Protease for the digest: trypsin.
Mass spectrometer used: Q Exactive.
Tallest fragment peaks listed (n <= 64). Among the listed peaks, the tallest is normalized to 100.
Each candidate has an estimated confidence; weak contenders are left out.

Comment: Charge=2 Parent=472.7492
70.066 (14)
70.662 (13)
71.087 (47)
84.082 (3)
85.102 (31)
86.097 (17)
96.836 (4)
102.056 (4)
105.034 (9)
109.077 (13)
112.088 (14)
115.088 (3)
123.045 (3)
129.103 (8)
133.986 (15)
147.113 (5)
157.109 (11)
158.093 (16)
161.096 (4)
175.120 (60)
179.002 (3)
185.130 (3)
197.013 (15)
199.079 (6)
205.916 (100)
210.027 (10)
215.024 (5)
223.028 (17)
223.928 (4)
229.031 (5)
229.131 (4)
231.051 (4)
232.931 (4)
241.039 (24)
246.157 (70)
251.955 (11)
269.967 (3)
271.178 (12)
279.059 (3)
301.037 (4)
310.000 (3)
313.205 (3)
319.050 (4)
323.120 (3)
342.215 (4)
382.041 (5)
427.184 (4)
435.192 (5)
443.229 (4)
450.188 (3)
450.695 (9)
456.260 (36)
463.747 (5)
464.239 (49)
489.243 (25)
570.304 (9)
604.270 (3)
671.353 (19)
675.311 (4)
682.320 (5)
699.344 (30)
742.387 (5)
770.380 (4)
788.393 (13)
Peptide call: RLADNEAR [high]
Modifications: none | Molecular formula: C37H65N15O14 | Monoisotopic mass: 943.4835 Da | Matched intensity: 47% | Bond coverage: 7 of 7 | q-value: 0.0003 | Measured neutral mass: 943.484 Da
Ions assigned:
86.097: immonium L/I
102.056: immonium E
112.088: immonium R-NH3
157.109: y1-H2O
158.093: y1-NH3
175.120: y1
185.130: LA internal
229.131: y2-NH3
246.157: y2
456.260: b4
463.747: precursor-H2O 2+
464.239: precursor-NH3 2+
489.243: y4
570.304: b5
604.270: y5
671.353: a6
675.311: y6
682.320: b6-NH3
699.344: b6
742.387: a7
770.380: b7
788.393: y7